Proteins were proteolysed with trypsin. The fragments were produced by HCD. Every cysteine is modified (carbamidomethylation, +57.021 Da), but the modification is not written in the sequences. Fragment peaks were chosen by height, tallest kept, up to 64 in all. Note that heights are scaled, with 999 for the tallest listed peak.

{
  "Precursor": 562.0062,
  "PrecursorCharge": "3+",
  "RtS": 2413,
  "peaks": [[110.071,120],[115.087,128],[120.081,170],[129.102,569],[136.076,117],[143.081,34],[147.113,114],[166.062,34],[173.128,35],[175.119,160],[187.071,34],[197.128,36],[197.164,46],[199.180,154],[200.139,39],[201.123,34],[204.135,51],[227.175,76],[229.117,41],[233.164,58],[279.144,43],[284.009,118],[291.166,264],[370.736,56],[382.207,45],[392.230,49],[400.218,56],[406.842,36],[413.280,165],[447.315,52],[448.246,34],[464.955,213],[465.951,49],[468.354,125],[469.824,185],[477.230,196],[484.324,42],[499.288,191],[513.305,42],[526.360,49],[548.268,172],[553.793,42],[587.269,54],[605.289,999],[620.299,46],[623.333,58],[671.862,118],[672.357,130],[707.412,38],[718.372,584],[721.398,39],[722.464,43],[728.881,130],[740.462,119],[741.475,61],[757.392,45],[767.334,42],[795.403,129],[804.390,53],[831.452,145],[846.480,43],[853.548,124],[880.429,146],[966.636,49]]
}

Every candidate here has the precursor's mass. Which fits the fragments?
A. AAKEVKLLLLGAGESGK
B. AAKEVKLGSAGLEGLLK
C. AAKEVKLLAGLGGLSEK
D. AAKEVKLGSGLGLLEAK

It's A: AAKEVKLLLLGAGESGK. b and y ions that find a matching peak: 16 for A, 7 for B, 9 for C and 7 for D.

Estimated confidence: 0.99
Ions assigned: a2+ = 115.087 | y1-H2O+ = 129.102 | b2+ = 143.081 | y1+ = 147.113 | int GE = 187.071 | int LL-CO = 199.180 | int AK = 200.139 | int EV-CO = 201.123 | y2+ = 204.135 | int LL = 227.175 | int EV = 229.117 | y3+ = 291.166 | b7++ = 370.736 | b4-H2O+ = 382.207 | b4+ = 400.218 | int KLLL = 468.354 | y5+ = 477.230 | b5+ = 499.288 | y6+ = 548.268 | y7+ = 605.289 | y14++ = 707.412 | y8+ = 718.372 | b7+ = 740.462 | y9+ = 831.452 | b8+ = 853.548 | b9+ = 966.636